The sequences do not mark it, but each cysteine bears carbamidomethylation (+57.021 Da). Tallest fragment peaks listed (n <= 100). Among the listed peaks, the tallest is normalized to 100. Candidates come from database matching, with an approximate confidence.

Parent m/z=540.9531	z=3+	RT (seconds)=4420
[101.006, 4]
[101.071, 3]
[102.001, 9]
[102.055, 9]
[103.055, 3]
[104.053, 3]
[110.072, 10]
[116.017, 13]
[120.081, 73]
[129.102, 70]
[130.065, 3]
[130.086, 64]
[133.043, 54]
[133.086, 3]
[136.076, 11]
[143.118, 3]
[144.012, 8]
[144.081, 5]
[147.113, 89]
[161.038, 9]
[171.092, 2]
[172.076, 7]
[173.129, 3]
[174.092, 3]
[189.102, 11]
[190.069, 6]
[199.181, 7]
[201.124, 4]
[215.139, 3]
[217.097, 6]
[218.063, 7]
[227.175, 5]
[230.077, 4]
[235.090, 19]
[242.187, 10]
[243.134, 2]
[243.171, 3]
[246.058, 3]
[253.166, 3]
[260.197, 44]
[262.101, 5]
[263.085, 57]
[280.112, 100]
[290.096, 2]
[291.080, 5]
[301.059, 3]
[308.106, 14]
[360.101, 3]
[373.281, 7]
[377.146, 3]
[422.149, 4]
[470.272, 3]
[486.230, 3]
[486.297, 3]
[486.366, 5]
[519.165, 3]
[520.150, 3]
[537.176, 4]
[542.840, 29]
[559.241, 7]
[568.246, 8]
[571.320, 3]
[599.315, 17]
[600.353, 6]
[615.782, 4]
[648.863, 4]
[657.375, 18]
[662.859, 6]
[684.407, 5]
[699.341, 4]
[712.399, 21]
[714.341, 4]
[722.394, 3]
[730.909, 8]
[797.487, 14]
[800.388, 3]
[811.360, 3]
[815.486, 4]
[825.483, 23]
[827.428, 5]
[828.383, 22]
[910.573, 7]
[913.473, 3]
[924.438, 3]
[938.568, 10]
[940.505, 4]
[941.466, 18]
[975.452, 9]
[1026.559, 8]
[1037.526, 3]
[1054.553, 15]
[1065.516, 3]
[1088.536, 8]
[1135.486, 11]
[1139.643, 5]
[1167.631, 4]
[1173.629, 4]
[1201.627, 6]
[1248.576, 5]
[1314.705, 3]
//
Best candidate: CFNDLRAEELLLK (prob. 0.99)
Modifications: only the fixed ones
Molecular formula: C71H117N19O22S
Precursor error: +2.1 ppm
Intensity explained: 60%
Source protein: Caspase-6 (Casp6, O08738)
Position in protein: 70-82
Residues whose order the peaks leave open: A7-E9
Marked peaks: [(280.112, "a2"), (147.113, "y1"), (120.081, "immonium F"), (129.102, "y1-H2O"), (130.086, "y1-NH3"), (133.043, "a1"), (260.197, "y2"), (542.840, "y9^2"), (657.375, "y11^2"), (308.106, "b2"), (1135.486, "b9"), (242.187, "y2-H2O"), (102.055, "immonium E"), (568.246, "b9^2"), (730.909, "y12^2"), (559.241, "b9-H2O^2"), (373.281, "y3"), (199.181, "int(LL-CO)"), (600.353, "y10^2"), (486.366, "y4"), (227.175, "int(LL)"), (1248.576, "b10"), (615.782, "b10-H2O^2"), (422.149, "b3"), (230.077, "int(ND)"), (815.486, "y7"), (648.863, "y11-NH3^2"), (537.176, "b4"), (722.394, "y12-NH3^2"), (377.146, "int(FND)"), (215.139, "int(EL-CO)"), (470.272, "int(LRAE)"), (519.165, "b4-H2O"), (243.171, "y2-NH3"), (486.297, "y8^2"), (520.150, "b4-NH3"), (486.230, "int(RAEE)"), (243.134, "int(EL)"), (290.096, "b2-H2O")]

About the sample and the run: Sampled organism(s): Mus musculus. Recorded for this sample: fraction: SAX fraction pH 3. Cleaved with trypsin. MS2 fragmentation method: HCD.